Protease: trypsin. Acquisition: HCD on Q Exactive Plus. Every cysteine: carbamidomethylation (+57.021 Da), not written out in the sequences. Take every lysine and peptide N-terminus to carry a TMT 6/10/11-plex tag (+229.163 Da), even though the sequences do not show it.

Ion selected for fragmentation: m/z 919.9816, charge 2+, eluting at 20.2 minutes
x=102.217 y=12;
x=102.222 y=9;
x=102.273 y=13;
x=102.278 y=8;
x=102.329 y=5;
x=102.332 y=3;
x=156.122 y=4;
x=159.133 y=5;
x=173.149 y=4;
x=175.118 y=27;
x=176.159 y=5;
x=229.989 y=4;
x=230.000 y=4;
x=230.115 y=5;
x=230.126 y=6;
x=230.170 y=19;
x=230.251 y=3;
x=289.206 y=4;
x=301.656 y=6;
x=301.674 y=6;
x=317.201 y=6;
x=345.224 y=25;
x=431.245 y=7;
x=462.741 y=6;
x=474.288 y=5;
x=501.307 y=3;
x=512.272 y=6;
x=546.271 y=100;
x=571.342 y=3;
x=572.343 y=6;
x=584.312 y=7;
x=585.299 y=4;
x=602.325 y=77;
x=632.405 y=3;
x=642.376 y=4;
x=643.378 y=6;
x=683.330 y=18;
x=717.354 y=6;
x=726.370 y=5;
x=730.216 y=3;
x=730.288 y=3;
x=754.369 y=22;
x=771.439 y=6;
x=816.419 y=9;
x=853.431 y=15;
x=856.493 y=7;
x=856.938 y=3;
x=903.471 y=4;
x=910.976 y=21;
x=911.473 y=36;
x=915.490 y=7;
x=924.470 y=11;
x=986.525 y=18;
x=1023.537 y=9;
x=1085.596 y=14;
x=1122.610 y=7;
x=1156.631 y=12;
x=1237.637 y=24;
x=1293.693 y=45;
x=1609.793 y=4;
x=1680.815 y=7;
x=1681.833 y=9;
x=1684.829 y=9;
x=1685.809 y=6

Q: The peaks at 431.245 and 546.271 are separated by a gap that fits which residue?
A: The residue matching the gap of 115.026 is aspartate (D), residue mass 115.027.

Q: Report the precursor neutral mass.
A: Using (m/z − 1.00728) × 2, the mass is 1837.949 Da.

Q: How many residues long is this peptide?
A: 15 residues long.

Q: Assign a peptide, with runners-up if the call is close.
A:
1) SNDHAVAVVDQEGIR - firm, 99%

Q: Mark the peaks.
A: [(175.118, "y1"), (345.224, "y3"), (602.325, "y5"), (717.354, "y6"), (816.419, "y7"), (915.490, "y8"), (986.525, "y9"), (1085.596, "y10"), (1156.631, "y11"), (1293.693, "y12"), (317.201, "b1"), (431.245, "b2"), (546.271, "b3"), (683.330, "b4"), (754.369, "b5"), (853.431, "b6"), (924.470, "b7"), (462.741, "b7^2"), (1023.537, "b8"), (512.272, "b8^2"), (1122.610, "b9"), (1237.637, "b10"), (584.312, "y5-18"), (585.299, "y5-17"), (289.206, "a1"), (726.370, "a5"), (910.976, "p-18^2"), (911.473, "p-17^2"), (230.170, "whole tag")]

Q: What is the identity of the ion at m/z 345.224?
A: m/z 345.224 is assigned as y3, that is, the last 3 residues (GIR), charge 1+.

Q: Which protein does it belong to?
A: HD family phosphohydrolase (DQK91_03820, A0A6P1ZL16), residues 67 to 81.

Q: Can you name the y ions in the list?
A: y1, y3, y5, y6, y7, y8, y9, y10, y11 and y12.